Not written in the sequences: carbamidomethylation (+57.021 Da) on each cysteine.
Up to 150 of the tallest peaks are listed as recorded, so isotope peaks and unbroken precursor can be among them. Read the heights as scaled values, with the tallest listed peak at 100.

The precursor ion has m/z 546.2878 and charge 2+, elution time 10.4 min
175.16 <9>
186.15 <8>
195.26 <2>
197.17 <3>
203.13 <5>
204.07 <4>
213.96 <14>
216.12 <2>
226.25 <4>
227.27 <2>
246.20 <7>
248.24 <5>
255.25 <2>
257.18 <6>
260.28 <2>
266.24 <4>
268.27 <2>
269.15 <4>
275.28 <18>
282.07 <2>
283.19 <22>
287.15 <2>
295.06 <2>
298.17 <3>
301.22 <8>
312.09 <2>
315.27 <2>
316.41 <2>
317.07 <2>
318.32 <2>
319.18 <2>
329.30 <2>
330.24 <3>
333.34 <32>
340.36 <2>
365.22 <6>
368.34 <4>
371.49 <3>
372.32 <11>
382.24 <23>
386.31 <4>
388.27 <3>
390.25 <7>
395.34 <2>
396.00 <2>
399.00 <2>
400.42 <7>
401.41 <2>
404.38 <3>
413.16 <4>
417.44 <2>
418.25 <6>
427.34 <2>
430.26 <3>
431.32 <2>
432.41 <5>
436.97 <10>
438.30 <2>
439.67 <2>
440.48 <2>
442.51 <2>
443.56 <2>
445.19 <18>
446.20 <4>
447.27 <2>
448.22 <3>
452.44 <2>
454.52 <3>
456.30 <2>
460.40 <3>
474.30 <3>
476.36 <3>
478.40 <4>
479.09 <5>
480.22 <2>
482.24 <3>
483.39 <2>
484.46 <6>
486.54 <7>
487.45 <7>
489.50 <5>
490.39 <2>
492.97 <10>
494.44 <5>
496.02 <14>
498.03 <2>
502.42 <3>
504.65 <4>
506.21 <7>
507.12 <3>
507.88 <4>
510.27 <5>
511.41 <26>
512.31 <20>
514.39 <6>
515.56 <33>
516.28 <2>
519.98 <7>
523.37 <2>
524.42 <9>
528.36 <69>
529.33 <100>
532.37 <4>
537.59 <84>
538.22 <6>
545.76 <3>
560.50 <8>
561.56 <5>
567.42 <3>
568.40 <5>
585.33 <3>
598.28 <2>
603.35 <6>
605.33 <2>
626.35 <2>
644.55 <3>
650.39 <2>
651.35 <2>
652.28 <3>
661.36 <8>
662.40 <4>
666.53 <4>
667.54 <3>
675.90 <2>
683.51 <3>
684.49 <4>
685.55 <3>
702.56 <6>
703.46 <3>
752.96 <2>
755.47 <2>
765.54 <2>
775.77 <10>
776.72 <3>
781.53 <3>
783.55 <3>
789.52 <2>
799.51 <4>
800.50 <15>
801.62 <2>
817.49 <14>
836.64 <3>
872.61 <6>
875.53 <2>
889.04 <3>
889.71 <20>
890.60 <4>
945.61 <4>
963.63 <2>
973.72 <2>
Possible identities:
  TTNNTAVDKK	very strong, 99%
Modifications: none
Calculated monoisotopic mass: 1090.5619 Da
Precursor mass error: -0.7 ppm
Bonds covered: 8 of 9
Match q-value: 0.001
Organism: Staphylococcus aureus
Measured neutral mass: 1090.561 Da
Order not shown by the fragments: N4-T5
Marked peaks: parent-H2O++ (537.59), y8+ (889.71), y2+ (275.28), b8-NH3+ (800.50), y9++ (496.02), b8+ (817.49), y3-H2O+ (372.32), y7+ (775.77), a2+ (175.16), y5+ (560.50), b5-H2O+ (514.39), b7+ (702.56), b6+ (603.35), y4+ (489.50), b2+ (203.13), y8+ 13C (890.60), b5+ (532.37), b7-H2O+ (684.49), b9+ (945.61), b8-H2O+ (799.51), b7+ 13C (703.46), b6-H2O+ (585.33), y7+ 13C (776.72), y4+ 13C (490.39), b8-NH3+ 13C (801.62)

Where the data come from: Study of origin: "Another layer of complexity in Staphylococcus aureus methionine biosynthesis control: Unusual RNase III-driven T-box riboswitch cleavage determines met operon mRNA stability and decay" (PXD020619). Organism(s): Staphylococcus aureus subsp. aureus str. Newman. Proteins were subjected to digestion with trypsin. How were the ions fragmented? By CID. Low-resolution MS/MS; allow 0.5 m/z on fragment masses.